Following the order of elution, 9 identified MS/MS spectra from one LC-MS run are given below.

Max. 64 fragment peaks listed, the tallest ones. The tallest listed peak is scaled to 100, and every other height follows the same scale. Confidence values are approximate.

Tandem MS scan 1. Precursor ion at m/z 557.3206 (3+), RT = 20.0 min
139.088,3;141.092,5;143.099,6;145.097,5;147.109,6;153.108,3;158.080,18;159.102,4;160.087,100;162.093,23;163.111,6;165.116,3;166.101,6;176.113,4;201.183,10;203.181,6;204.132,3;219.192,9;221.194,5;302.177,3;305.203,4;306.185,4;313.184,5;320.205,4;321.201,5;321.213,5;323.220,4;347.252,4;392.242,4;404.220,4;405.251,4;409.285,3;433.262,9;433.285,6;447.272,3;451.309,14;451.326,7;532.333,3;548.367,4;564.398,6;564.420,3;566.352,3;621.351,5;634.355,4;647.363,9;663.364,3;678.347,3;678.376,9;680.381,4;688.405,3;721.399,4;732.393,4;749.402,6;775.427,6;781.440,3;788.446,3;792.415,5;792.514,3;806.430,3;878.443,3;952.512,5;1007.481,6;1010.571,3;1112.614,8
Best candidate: [iTRAQ8plex]-STQGAEEVLK[iTRAQ8plex]
Confidence in the match: 90%
Mods: an iTRAQ 8-plex tag on the N-terminus and an iTRAQ 8-plex tag on K10
Calculated monoisotopic mass: 1668.9508 Da
Protein match: Plectin (Plec, Q9QXS1)
Taxon: Mus musculus
Peak identities:
* 392.242 = b(1)
* 451.326 = y(1)
* 564.398 = y(2)
* 621.351 = b(3)
* 678.376 = b(4)
* 732.393 = b(5)-NH3
* 749.402 = b(5)
* 792.514 = y(4)
* 878.443 = b(6)
* 1007.481 = b(7)

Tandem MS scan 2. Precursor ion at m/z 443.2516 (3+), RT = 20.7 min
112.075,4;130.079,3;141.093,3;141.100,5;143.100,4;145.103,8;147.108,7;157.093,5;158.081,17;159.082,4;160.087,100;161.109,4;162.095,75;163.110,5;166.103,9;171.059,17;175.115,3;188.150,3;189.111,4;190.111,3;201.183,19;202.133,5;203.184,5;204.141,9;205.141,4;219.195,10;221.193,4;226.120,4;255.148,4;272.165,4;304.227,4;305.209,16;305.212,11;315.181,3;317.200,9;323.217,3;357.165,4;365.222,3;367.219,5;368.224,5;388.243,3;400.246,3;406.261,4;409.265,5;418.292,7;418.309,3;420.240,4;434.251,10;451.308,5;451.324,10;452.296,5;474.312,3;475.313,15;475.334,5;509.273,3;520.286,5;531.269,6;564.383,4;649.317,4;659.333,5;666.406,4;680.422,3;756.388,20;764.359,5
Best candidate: [iTRAQ8plex]-IGPPQMQPR
Confidence in the match: 90%
Mods: an iTRAQ 8-plex tag on the N-terminus
Calculated monoisotopic mass: 1326.7385 Da
Protein match: EH domain-binding protein 1-like protein 1 (Ehbp1l1, Q99MS7)
Taxon: Mus musculus
Peak identities:
* 255.148 = y(2)-NH3
* 305.212 = tag ion
* 418.292 = b(1)
* 475.313 = b(2)
* 531.269 = y(4)
* 659.333 = y(5)
* 756.388 = y(6)

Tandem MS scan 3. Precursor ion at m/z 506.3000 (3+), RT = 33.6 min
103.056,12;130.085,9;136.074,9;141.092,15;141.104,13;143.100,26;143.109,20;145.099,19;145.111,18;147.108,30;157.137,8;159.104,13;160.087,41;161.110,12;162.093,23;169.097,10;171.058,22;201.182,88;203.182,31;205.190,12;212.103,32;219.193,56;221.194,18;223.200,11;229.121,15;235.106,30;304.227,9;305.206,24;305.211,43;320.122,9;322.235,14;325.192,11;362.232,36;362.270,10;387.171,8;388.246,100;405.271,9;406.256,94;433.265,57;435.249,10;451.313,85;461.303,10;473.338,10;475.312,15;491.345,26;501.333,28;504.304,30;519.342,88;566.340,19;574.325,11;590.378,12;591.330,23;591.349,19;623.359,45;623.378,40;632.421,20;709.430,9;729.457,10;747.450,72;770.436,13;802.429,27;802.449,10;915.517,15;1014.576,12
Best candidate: [iTRAQ8plex]-TLLDFGDK[iTRAQ8plex]
Confidence in the match: 90%
Mods: an iTRAQ 8-plex tag on the N-terminus and an iTRAQ 8-plex tag on K8
Calculated monoisotopic mass: 1515.8758 Da
Peak identities:
* 305.211 = tag ion
* 320.122 = int. DFG
* 406.256 = b(1)
* 451.313 = y(1)
* 491.345 = a(2)
* 501.333 = b(2)-H2O
* 519.342 = b(2)
* 566.340 = y(2)
* 623.359 = y(3)
* 632.421 = b(3)
* 747.450 = b(4)
* 770.436 = y(4)

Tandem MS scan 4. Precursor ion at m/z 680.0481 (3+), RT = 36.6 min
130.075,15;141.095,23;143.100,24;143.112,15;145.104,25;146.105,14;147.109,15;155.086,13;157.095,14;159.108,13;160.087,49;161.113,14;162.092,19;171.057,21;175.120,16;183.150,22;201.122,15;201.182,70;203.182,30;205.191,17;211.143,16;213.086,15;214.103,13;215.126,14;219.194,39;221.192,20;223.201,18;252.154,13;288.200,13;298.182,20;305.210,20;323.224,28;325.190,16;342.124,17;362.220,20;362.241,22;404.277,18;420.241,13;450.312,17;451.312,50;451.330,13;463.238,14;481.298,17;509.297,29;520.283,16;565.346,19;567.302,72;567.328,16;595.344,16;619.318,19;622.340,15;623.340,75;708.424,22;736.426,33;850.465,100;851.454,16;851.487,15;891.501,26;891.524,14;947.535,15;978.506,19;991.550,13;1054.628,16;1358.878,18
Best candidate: [iTRAQ8plex]-GFNLNPLSPDEVK[iTRAQ8plex]
Confidence in the match: 99%
Mods: an iTRAQ 8-plex tag on the N-terminus and an iTRAQ 8-plex tag on K13
Calculated monoisotopic mass: 2037.1356 Da
Protein match: p53 and DNA damage-regulated protein 1 (Pdrg1, P59048)
Taxon: Mus musculus
Peak identities:
* 305.210 = tag ion
* 342.124 = int. PDE
* 451.312 = y(1)
* 481.298 = a(2)
* 509.297 = b(2)
* 595.344 = a(3)
* 623.340 = b(3)
* 708.424 = a(4)
* 736.426 = b(4)
* 850.465 = b(5)
* 891.501 = y(5)

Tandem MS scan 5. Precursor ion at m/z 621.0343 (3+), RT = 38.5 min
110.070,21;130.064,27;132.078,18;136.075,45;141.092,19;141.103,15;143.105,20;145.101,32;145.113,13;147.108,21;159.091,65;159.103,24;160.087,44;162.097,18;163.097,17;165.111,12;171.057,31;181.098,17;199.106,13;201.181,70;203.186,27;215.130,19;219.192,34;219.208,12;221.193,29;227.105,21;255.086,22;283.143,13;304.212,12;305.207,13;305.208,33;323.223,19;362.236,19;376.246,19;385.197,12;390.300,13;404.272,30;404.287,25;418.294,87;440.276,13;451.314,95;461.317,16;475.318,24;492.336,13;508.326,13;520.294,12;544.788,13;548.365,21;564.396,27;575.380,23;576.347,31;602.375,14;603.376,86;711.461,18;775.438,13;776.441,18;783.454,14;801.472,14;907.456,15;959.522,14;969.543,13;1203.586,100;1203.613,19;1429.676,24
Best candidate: [iTRAQ8plex]-IGQPTVSYFLK[iTRAQ8plex]
Confidence in the match: 99%
Mods: an iTRAQ 8-plex tag on the N-terminus and an iTRAQ 8-plex tag on K11
Calculated monoisotopic mass: 1860.0970 Da
Protein match: Large ribosomal subunit protein uL11m (Mrpl11, Q9CQF0)
Taxon: Mus musculus
Peak identities:
* 136.075 = imm. Y
* 305.208 = tag ion
* 390.300 = a(1)
* 418.294 = b(1)
* 451.314 = y(1)
* 475.318 = b(2)
* 564.396 = y(2)
* 575.380 = a(3)
* 603.376 = b(3)
* 711.461 = y(3)
* 783.454 = b(5)-H2O
* 801.472 = b(5)
* 969.543 = b(7)-H2O

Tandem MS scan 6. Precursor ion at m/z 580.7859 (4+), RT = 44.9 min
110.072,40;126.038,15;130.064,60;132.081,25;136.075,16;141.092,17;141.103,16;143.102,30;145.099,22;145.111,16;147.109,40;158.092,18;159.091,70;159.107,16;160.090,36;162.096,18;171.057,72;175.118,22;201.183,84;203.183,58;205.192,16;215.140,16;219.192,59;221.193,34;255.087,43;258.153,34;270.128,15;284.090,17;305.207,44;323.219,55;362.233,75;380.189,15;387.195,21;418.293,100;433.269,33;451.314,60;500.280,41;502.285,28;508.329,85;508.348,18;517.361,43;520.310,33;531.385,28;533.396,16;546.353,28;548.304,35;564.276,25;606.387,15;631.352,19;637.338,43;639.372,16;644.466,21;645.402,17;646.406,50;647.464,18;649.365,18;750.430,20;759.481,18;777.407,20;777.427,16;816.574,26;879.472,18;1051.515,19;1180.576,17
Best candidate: [iTRAQ8plex]-GWTQWIEGDELHLEM[Oxidation]R
Confidence in the match: 90%
Mods: an iTRAQ 8-plex tag on the N-terminus and oxidation on M15
Calculated monoisotopic mass: 2319.1261 Da
Protein match: Retinol-binding protein 1 (Rbp1, Q00915)
Taxon: Mus musculus
Peak identities:
* 110.072 = imm. H
* 158.092 = y(1)-NH3
* 159.091 = imm. W
* 175.118 = y(1)
* 258.153 = y(2)-CH4SO
* 362.233 = b(1)
* 387.195 = y(3)-CH4SO
* 500.280 = y(4)-CH4SO
* 520.310 = a(2)
* 548.304 = b(2)
* 564.276 = y(4)
* 631.352 = b(3)-H2O
* 637.338 = y(5)-CH4SO
* 649.365 = b(3)
* 777.427 = b(4)
* 1051.515 = y(9)-CH4SO

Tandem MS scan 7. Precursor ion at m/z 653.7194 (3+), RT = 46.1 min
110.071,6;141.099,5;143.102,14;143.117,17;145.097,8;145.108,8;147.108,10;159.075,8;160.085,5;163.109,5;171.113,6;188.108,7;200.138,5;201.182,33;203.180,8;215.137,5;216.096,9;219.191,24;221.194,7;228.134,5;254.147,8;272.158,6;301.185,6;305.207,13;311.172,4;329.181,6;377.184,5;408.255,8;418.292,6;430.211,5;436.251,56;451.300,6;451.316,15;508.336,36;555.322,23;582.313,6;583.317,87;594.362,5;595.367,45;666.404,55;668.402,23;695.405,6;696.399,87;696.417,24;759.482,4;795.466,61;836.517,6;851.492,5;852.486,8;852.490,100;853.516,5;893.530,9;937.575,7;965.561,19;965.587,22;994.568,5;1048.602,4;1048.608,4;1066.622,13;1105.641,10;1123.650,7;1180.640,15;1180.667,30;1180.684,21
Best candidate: [iTRAQ8plex]-MFLVGLTGGIASGK[iTRAQ8plex]
Confidence in the match: 99%
Mods: an iTRAQ 8-plex tag on the N-terminus and an iTRAQ 8-plex tag on K14
Calculated monoisotopic mass: 1958.1484 Da
Protein match: Dephospho-CoA kinase domain-containing protein (Dcakd, Q8BHC4)
Taxon: Mus musculus
Peak identities:
* 143.117 = int. GL-CO
* 159.075 = int. TG
* 171.113 = int. GL
* 215.137 = int. LT
* 216.096 = int. TGG
* 228.134 = int. GGI
* 254.147 = int. GLT-H2O
* 272.158 = int. GLT
* 329.181 = int. GLTG
* 408.255 = a(1)
* 436.251 = b(1)
* 451.316 = y(1)
* 508.336 = y(2)
* 555.322 = a(2)
* 583.317 = b(2)
* 595.367 = y(3)
* 666.404 = y(4)
* 668.402 = a(3)
* 696.399 = b(3)
* 795.466 = b(4)
* 836.517 = y(6)
* 852.490 = b(5)
* 893.530 = y(7)
* 937.575 = a(6)
* 965.587 = b(6)
* 994.568 = y(8)
* 1048.608 = b(7)-H2O
* 1066.622 = b(7)
* 1105.641 = b(8)-H2O
* 1123.650 = b(8)
* 1180.667 = b(9)

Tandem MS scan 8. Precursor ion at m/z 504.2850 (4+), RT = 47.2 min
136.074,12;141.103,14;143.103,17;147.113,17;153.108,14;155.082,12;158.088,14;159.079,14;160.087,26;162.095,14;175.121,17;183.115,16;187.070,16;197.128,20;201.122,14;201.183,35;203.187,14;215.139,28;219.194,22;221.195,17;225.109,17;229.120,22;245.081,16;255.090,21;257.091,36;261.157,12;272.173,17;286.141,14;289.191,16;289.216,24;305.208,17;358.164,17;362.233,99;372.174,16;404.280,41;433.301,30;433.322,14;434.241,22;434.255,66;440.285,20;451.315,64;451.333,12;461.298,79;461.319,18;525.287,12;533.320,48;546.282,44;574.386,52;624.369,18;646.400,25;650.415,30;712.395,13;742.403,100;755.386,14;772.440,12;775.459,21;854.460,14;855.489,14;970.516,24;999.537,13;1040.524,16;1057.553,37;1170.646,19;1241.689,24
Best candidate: [iTRAQ8plex]-GVLVEIEDLPVSHFR
Confidence in the match: 99%
Mods: an iTRAQ 8-plex tag on the N-terminus
Calculated monoisotopic mass: 2013.1202 Da
Protein match: IQ motif containing GTPase activating protein 3 (Iqgap3, F8VQ29)
Taxon: Mus musculus
Peak identities:
* 175.121 = y(1)
* 358.164 = int. IED
* 362.233 = b(1)
* 433.301 = a(2)
* 461.298 = b(2)
* 546.282 = y(4)
* 574.386 = b(3)
* 742.403 = y(6)
* 855.489 = y(7)
* 970.516 = y(8)

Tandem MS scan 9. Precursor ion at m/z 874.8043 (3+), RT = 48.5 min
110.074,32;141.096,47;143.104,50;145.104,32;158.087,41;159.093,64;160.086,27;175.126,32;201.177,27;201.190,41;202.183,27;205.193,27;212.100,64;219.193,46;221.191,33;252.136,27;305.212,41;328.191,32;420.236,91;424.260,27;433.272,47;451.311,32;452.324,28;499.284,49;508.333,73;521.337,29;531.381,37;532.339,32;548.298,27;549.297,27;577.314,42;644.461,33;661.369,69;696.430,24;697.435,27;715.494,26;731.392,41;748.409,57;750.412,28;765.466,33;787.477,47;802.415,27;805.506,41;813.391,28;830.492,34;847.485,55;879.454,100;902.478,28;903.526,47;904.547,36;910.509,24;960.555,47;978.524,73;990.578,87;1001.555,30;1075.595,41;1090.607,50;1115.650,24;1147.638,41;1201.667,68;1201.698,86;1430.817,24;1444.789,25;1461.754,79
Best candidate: [iTRAQ8plex]-QVSMEVISGWPNPQNLLHIR
Confidence in the match: 90%
Mods: an iTRAQ 8-plex tag on the N-terminus
Calculated monoisotopic mass: 2621.4055 Da
Protein match: Glycosylated lysosomal membrane protein (Glmp, Q9JHJ3)
Taxon: Mus musculus
Peak identities:
* 110.074 = imm. H
* 159.093 = imm. W
* 305.212 = tag ion
* 433.272 = b(1)
* 532.339 = b(2)
* 750.412 = b(4)
* 765.466 = y(6)
* 879.454 = b(5)
* 978.524 = b(6)
* 990.578 = y(8)
* 1444.789 = y(12)

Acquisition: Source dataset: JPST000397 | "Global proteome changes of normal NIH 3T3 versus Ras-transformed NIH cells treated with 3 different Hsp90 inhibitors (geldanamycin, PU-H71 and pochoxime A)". Source organism: Mus musculus. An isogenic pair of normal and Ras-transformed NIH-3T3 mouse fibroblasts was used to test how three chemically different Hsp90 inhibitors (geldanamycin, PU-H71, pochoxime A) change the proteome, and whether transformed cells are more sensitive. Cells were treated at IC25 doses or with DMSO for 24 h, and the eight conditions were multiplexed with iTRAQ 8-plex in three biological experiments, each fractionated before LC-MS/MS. The protein sample was treated with trypsin for digestion. Acquisition instrument: TripleTOF 5600.